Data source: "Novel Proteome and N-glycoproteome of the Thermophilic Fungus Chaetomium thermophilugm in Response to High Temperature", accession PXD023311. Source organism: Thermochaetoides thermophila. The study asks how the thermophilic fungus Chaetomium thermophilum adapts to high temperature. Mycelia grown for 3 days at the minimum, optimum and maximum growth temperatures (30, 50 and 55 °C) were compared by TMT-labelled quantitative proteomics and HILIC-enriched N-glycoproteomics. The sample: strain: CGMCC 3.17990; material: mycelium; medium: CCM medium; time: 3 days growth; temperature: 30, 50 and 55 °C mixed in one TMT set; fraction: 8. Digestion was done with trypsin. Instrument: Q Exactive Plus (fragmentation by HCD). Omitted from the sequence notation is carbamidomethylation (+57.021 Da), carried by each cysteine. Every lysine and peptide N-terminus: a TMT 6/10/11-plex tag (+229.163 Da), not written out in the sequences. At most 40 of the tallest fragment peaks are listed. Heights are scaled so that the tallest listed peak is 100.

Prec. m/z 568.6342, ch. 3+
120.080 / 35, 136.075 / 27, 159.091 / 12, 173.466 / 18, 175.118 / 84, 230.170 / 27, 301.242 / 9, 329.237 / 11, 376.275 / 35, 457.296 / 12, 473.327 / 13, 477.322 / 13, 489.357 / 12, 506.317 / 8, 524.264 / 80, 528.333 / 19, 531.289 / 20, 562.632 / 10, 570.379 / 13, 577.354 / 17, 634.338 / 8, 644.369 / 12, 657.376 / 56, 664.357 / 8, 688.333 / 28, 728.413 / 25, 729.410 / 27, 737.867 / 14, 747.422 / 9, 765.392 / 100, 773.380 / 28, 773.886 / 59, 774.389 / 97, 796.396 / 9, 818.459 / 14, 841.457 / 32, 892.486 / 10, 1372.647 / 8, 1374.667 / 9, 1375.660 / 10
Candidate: unknown